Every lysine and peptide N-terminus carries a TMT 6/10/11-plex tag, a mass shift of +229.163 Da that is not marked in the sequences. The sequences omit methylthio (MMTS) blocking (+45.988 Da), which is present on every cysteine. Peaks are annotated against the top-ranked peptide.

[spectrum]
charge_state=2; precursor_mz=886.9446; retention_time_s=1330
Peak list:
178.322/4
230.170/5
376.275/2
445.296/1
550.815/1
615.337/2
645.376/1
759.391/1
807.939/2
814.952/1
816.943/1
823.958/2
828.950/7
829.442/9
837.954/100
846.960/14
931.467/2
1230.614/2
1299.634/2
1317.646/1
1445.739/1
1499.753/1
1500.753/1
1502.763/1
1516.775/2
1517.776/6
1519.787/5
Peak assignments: {"376.275": "y1 +K", "931.467": "b6", "1230.614": "b9 +VAE", "445.296": "y2-H3PO4", "645.376": "y4-H3PO4", "550.815": "y8-H3PO4^2", "615.337": "y9-H3PO4^2", "1299.634": "b10-H3PO4", "837.954": "precursor-H3PO4^2", "230.170": "cleaved tag"}
Proposed peptide: SEERAEVAES(ph)K (prob. 99%)
PTMs: phosphorylation on S10 | Elemental formula: C65[13C]8H124N17[15N]2O29P | Calculated monoisotopic mass: 1771.8759 Da | Precursor error: -0.7 ppm | Share of listed intensity explained: 67% | Bonds covered: 3 of 10 | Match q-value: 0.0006 | Protein match: Tropomyosin beta chain (Tpm2, P58774) | Position in protein: 179-189 | Organism: Mus musculus | Observed mass: 1771.875 Da

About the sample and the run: The sample under study is from Mus musculus. Proteolysis: trypsin. Measurements were performed with Orbitrap Fusion Lumos as the instrument.